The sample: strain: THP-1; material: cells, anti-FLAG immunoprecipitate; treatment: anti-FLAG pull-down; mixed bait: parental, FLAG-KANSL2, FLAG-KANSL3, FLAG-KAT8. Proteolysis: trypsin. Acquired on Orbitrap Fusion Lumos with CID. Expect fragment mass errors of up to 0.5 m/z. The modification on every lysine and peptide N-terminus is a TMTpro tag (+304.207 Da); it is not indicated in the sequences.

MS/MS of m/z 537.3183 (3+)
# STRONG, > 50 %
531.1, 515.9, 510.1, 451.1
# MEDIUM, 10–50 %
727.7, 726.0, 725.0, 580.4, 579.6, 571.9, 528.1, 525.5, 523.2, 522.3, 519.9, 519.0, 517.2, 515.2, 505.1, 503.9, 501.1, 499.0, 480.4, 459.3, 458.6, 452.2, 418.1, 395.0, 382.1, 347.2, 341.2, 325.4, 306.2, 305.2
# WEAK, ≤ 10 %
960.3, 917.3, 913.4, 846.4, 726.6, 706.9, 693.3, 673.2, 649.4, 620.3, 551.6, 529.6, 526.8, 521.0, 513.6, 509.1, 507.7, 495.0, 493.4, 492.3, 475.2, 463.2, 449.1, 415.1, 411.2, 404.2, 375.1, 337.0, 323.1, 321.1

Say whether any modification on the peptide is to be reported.
No.

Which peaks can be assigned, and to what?
451.1 [y1 +K] | 693.3 [y3 +LE] | 347.2 [y3++] | 411.2 [y4++ +Q] | 418.1 [b1 +I] | 395.0 [b4++ +QNE] | 917.3 [b5 +Q] | 459.3 [b5++] | 515.9 [b6++ +L] | 528.1 [b2-H2O] | 580.4 [b7++ or y2] | 531.1 [p-H2O+++] | 452.2 [y1 isotope]

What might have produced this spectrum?
IQNEQLEK
Assignment confidence: 0.98
Alternative assignments: none

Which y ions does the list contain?
y1, y3 and y4.

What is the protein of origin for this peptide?
Nucleoprotein TPR (TPR, P12270), residues 692 to 699.

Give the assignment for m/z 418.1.
That peak, m/z 418.1, is b1: the first residue (I), charge 1+.

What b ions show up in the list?
b1, b4, b5 and b6.